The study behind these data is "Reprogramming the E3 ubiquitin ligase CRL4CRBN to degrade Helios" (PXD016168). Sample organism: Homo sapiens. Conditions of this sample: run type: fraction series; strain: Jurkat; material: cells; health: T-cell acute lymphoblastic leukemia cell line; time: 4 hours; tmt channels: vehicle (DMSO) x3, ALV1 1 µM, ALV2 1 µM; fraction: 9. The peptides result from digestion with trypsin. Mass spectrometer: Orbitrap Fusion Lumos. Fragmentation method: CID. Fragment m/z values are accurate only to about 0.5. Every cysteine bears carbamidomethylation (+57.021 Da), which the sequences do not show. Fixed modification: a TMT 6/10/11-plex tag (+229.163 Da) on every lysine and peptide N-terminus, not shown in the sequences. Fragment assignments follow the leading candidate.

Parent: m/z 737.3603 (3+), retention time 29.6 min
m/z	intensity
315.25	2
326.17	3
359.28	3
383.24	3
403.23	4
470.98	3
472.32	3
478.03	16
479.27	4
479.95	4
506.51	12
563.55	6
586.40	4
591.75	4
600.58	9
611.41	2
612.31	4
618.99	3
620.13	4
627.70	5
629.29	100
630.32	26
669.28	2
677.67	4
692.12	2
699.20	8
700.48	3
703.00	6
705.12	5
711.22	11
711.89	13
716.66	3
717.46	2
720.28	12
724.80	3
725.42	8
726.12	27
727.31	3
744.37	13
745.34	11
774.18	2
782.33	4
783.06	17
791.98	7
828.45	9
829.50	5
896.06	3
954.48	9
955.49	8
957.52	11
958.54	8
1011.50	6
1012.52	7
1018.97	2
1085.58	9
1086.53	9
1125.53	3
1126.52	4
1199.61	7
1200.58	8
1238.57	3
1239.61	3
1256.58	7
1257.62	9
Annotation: {"y3 +NNR": 403.23, "y5 +PE": 629.29, "y5^2": 315.25, "y6 +D": 744.37, "y8 +PI": 954.48, "y8^2": 478.03, "y9 +G": 1011.50, "y9^2": 506.51, "y10 +N": 1125.53, "b1 +E": 359.28, "b2 +L": 472.32, "b3 +N": 586.40, "b4 +N": 700.48, "b5 +Q": 828.45, "b6 +E": 957.52, "b7 +Q": 1085.58, "b8 +N": 1199.61, "b8^2": 600.58, "b9 +G": 1256.58, "y5-NH3": 612.31, "b9-H2O": 1238.57, "b9-NH3": 1239.61, "y5 13C": 630.32, "b5 13C": 829.50, "b6 13C": 958.54}
Peptide call: ELNNQEQNGPIDPENNR (confidence 0.99)
Molecular formula: C87[13C]4H145N28[15N]O35; Source protein: Telomerase-binding protein EST1A (SMG6, Q86US8); Location: 100-116; Species: Homo sapiens